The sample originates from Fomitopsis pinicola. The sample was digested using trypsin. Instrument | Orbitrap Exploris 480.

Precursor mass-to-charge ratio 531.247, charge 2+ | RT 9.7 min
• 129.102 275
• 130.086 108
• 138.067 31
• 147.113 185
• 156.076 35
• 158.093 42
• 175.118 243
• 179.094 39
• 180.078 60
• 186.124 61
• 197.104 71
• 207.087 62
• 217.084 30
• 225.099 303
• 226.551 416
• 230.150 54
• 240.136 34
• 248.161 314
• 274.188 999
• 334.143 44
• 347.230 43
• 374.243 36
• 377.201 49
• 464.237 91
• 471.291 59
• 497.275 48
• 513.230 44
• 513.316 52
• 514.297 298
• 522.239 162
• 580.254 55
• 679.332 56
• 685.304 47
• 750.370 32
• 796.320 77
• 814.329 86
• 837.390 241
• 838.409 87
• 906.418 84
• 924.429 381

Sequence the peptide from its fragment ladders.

The precursor is at m/z 531.247, its charge is 2+, and its neutral mass is 1060.479 Da.

y-ion ladder, read starting at the C-terminus, from H2O plus a proton (19.018):
y1 147.113: +128.095 = K
y2 248.161: +101.048 = T
y3 377.201: +129.040 = E
y4 464.237: +87.036 = S
y6 679.332: +215.095 = a gap (could be N + T, or Q + S, in either order)
y7 750.370: +71.038 = A
y8 837.390: +87.020 = S
y9 924.429: +87.039 = S
What is left from the last y ion to MH+: 137.06 = H

The b ladder begins at 1.007 (a proton) and is read from the N-terminus:
b2 225.099: +224.092 = a gap (could be H + S, in either order)
b ion 814.329: +589.230 = an unread stretch
Subtracting water and the last b ion from MH+: 229.15 = a gap (could be K + T, in either order)

Reading, N- to C-terminus: HSSA(215.095 Da)SETK (unresolved stretches are given as masses).

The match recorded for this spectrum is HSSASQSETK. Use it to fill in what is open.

215.095: SQ, 215.091 by calculation
Whole peptide: calculated 1060.479 Da, measured 1060.479.

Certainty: 0.99
Matched peaks: 147.11 y1, 248.16 y2, 377.20 y3, 464.24 y4, 679.33 y6, 750.37 y7, 837.39 y8, 924.43 y9, 225.10 b2, 814.33 b8, 129.10 y1-H2O, 130.09 y1-NH3, 230.15 y2-H2O, 906.42 y9-H2O, 207.09 b2-H2O, 580.25 b6-H2O, 334.14 b7-H2O++, 796.32 b8-H2O, 197.10 a2, 522.24 precursor-H2O++, 217.08 SE internal